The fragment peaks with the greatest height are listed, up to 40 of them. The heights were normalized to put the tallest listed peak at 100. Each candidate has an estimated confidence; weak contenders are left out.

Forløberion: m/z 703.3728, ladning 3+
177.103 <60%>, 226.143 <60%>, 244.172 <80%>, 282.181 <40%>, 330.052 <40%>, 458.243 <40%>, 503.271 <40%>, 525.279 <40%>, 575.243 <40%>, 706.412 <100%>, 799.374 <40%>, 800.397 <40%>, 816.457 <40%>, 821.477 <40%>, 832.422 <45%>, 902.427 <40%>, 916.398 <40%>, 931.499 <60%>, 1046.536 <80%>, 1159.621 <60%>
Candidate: FGGQILDTVDIENYISVPK
Assignment confidence: 90%
Close rivals: none
Modified residues: none
Elemental formula: C96H150N22O31
Calculated mass: 2107.0837 Da
Mass error: +6.1 ppm
Matched intensity: 51%
Backbone bonds with an ion: 7 of 18
Organism: Escherichia coli
Neutral mass: 2107.097 Da
Order not shown by the fragments: F1-I5, L6-T8, E12-N13, Y14-V17, P18-K19
Peak identities:
ion	m/z
y6	706.41
b10	1046.54
y2	244.17
b11	1159.62
a2	177.10
b9	931.50
b8	832.42
b5	503.27

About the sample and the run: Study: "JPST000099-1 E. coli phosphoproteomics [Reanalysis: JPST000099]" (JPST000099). Taxon: Escherichia coli. The digestion used trypsin. Measurements were performed with TripleTOF 5600 as the instrument.